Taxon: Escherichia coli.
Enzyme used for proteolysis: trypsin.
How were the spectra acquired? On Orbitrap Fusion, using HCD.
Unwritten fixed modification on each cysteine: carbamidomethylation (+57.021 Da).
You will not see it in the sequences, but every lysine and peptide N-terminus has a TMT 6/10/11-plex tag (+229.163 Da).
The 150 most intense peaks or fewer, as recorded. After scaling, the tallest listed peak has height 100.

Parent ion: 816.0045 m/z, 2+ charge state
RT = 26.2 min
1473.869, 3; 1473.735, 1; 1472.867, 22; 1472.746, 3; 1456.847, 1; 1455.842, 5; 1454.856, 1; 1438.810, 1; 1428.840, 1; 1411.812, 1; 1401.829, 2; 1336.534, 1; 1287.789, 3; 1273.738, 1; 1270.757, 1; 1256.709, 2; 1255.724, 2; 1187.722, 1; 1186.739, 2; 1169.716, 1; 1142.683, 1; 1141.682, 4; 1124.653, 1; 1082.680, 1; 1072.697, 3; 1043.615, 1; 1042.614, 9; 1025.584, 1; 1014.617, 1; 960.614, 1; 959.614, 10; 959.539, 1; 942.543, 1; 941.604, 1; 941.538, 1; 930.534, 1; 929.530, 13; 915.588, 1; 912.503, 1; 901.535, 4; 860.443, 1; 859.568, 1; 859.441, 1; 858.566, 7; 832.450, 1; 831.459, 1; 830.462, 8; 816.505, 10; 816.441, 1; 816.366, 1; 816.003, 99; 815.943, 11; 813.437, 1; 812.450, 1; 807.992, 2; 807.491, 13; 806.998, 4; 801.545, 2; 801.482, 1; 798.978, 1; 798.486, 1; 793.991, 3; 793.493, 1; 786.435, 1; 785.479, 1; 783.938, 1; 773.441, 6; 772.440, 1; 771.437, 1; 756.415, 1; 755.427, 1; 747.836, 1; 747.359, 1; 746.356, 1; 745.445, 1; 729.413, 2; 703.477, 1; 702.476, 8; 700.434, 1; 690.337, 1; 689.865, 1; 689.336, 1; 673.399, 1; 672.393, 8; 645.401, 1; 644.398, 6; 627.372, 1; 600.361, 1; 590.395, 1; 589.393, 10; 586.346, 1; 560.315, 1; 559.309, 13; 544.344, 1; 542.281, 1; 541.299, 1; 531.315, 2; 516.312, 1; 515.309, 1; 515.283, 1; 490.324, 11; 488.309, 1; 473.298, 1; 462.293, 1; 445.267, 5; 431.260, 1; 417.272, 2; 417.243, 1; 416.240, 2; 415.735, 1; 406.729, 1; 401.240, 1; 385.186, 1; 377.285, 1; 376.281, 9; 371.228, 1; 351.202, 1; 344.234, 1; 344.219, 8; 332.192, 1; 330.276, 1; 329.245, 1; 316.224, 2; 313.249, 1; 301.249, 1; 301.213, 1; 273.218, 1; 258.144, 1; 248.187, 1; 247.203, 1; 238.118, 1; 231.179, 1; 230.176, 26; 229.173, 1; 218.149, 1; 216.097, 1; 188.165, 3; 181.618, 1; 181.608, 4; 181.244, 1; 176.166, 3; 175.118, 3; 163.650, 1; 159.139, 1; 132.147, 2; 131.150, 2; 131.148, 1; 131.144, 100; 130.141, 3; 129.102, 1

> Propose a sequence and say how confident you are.
- NTNITGVIVNK (99%)

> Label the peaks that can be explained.
376.281 y1 +K; 490.324 y2 +N; 589.393 y3 +V; 702.476 y4 +I; 801.545 y5 +V; 858.566 y6 +G; 959.614 y7 +T; 1072.697 y8 +I; 1186.739 y9 +N; 1287.789 y10 +T; 644.398 y10²⁺; 344.219 b1 +N; 445.267 b2 +T; 559.309 b3 +N; 672.393 b4 +I; 773.441 b5 +T; 830.462 b6 +G; 929.530 b7 +V; 1042.614 b8 +I; 1141.682 b9 +V; 1255.724 b10 +N; 473.298 y2-NH3; 941.604 y7-H2O; 1169.716 y9-NH3; 1270.757 y10-NH3; 541.299 b3-H2O; 542.281 b3-NH3; 755.427 b5-H2O; 756.415 b5-NH3; 812.450 b6-H2O; 813.437 b6-NH3; 912.503 b7-NH3; 1025.584 b8-NH3; 1124.653 b9-NH3; 316.224 a1; 417.272 a2; 531.315 a3; 745.445 a5; 901.535 a7; 1014.617 a8; 806.998 precursor-H2O²⁺; 807.491 precursor-NH3²⁺; 816.003 precursor²⁺; 216.097 int. TN; 258.144 int. TGV; 371.228 int. ITGV; 130.141 tag reporter; 131.144 tag reporter; 131.148 tag reporter; 131.150 tag reporter; 132.147 tag reporter M+1; 377.285 y1 M+1; 560.315 b3 M+1; 590.395 y3 M+1; 673.399 b4 M+1; 703.477 y4 M+1; 807.992 precursor-NH3²⁺ M+1; 816.505 precursor²⁺ M+1; 831.459 b6 M+1; 859.568 y6 M+1; 930.534 b7 M+1; 960.614 y7 M+1; 1043.615 b8 M+1; 1142.683 b9 M+1

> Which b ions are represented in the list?
b1, b2, b3, b4, b5, b6, b7, b8, b9 and b10.

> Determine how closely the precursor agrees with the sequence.
theoretical_mz=815.9983; error=+7.7 ppm.